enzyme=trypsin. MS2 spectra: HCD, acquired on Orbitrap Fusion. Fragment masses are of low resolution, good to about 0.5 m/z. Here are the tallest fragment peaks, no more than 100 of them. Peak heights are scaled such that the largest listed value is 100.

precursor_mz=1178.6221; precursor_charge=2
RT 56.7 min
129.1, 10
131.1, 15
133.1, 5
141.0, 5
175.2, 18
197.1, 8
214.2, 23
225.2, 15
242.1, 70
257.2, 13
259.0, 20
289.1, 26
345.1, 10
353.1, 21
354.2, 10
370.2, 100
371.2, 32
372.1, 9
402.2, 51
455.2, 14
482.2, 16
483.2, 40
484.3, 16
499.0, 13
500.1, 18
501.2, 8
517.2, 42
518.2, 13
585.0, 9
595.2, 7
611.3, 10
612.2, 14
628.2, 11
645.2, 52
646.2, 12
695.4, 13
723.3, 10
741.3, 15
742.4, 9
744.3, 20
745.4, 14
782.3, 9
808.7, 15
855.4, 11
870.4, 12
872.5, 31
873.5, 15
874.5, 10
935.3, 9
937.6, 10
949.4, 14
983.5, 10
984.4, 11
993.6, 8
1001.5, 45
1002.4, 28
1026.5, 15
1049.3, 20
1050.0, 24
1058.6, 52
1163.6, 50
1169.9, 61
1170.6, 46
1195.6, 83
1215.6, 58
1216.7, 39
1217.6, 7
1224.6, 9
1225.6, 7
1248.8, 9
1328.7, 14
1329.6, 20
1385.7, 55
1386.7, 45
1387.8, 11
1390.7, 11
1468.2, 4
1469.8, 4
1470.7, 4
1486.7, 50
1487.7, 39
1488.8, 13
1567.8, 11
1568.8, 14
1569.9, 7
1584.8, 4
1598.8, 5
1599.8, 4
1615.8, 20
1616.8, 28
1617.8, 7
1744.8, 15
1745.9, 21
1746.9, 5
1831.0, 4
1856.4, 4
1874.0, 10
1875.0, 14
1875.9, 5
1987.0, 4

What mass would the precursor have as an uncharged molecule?
That works out to 2355.230 Da: (m/z − 1.00728) × 2.

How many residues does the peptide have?
20 residues long.

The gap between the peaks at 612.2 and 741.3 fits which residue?
The distance between the peaks is 129.1, which fits the residue mass of glutamate (E), 129.0.

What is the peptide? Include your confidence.
LQQIEEETGLTIEQVKDINR
Conf.: near certain, 99%

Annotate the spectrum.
[(175.2, "y1"), (214.2, "a2"), (225.2, "b2-NH3"), (242.1, "b2"), (289.1, "y2"), (353.1, "b3-NH3"), (370.2, "b3"), (371.2, "b3 isotope"), (402.2, "y3"), (455.2, "a4"), (483.2, "b4"), (484.3, "b4 isotope"), (500.1, "y4-NH3"), (501.2, "y4-NH3 isotope"), (517.2, "y4"), (518.2, "y4 isotope"), (595.2, "b5-NH3"), (612.2, "b5"), (628.2, "y5-NH3"), (645.2, "y5"), (646.2, "y5 isotope"), (723.3, "b6-H2O"), (741.3, "b6"), (742.4, "b6 isotope"), (744.3, "y6"), (855.4, "y7-NH3"), (870.4, "b7"), (872.5, "y7"), (873.5, "y7 isotope"), (937.6, "y16^2+"), (983.5, "y8-H2O"), (984.4, "y8-NH3"), (1001.5, "y8"), (1002.4, "y8 isotope"), (1169.9, "p-H2O^2+"), (1215.6, "y10"), (1216.7, "y10 isotope"), (1224.6, "b11-H2O"), (1328.7, "y11"), (1385.7, "y12"), (1386.7, "y12 isotope"), (1469.8, "y13-NH3"), (1470.7, "y13-NH3 isotope"), (1486.7, "y13"), (1487.7, "y13 isotope"), (1584.8, "a14"), (1598.8, "y14-NH3"), (1599.8, "y14-NH3 isotope"), (1615.8, "y14"), (1744.8, "y15"), (1874.0, "y16"), (1875.0, "y16 isotope"), (1987.0, "y17")]

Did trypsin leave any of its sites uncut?
1 left uncut: after K16.

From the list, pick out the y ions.
y1, y2, y3, y4, y5, y6, y7, y8, y10, y11, y12, y13, y14, y15, y16 and y17.